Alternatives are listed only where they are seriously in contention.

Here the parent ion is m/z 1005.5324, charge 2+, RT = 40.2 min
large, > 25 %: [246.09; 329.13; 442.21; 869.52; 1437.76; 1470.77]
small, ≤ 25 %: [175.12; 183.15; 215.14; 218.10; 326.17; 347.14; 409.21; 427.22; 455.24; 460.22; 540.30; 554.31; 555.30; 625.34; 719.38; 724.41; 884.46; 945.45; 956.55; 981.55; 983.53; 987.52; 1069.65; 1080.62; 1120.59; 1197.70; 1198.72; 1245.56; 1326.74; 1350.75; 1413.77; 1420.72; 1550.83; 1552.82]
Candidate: NMTIIPEMVGSIVAVHNGK
Conf.: 0.99
Elemental formula: C87H148N24O26S2 | Theoretical neutral mass: 2009.0438 Da | Error: +3.2 ppm | Intensity explained: 64% | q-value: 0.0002 | Measured neutral mass: 2009.050 Da
Peak labels: 215.14: TI internal; 218.10: a2+; 246.09: b2+; 329.13: b3-H2O+; 347.14: b3+; 442.21: b4-H2O+; 455.24: y4+; 460.22: b4+; 554.31: y5+; 555.30: b5-H2O+; 625.34: y6+; 719.38: y14++; 724.41: y7+; 981.55: y10+; 1080.62: y11+; 1420.72: y14-NH3+; 1437.76: y14+; 1550.83: y15+

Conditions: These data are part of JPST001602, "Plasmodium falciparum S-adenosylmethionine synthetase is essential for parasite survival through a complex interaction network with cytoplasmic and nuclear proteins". The sample: organism: Plasmodium falciparum; strain: NF54; extract: streptavidin pull-down of biotinylated proteins; method: nanoLC-MS/MS Orbitrap Exploris 480 DDA positive mode. The digestion used trypsin. Ion dissociation was performed by HCD.